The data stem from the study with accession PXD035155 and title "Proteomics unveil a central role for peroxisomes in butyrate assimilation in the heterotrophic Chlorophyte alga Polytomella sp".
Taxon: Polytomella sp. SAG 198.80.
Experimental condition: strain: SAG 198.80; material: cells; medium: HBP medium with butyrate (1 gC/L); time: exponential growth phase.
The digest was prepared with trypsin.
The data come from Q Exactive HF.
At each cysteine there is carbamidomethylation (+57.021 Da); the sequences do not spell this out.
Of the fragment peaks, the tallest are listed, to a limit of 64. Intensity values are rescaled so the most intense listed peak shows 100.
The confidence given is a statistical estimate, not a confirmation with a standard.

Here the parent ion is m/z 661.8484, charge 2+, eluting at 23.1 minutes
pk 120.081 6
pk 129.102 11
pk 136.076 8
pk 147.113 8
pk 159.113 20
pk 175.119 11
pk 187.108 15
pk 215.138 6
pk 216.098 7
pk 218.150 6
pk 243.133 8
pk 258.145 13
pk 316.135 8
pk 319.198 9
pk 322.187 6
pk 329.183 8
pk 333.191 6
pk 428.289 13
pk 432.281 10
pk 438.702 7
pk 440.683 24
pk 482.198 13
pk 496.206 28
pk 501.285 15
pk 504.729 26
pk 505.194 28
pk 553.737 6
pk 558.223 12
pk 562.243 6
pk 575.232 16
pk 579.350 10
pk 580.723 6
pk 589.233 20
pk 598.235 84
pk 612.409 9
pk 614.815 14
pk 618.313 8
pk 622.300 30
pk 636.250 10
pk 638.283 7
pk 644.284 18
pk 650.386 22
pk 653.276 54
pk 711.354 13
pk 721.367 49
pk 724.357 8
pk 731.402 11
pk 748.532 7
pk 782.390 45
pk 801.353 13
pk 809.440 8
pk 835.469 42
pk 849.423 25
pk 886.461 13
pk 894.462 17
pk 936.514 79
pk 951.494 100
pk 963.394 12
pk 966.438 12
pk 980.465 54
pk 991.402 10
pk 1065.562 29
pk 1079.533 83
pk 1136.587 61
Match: SVAETGQAFLTAK - 99%
Mods: none; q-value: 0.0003; Protein: Cytochrome b561 domain-containing protein (PPAR00522_LOCUS13647, A0A7S0YMP3); Position in protein: 188-200; Neutral mass: 1321.682 Da; Residues whose order the peaks leave open: S1-V2, G6-Q7
Matched peaks:
120.08	immonium F
129.10	y1-H2O
147.11	y1
159.11	a2
187.11	b2
218.15	y2
258.15	b3
319.20	y3
432.28	y4
579.35	y5
650.39	y6
835.47	y8
936.51	y9
1065.56	y10
1136.59	y11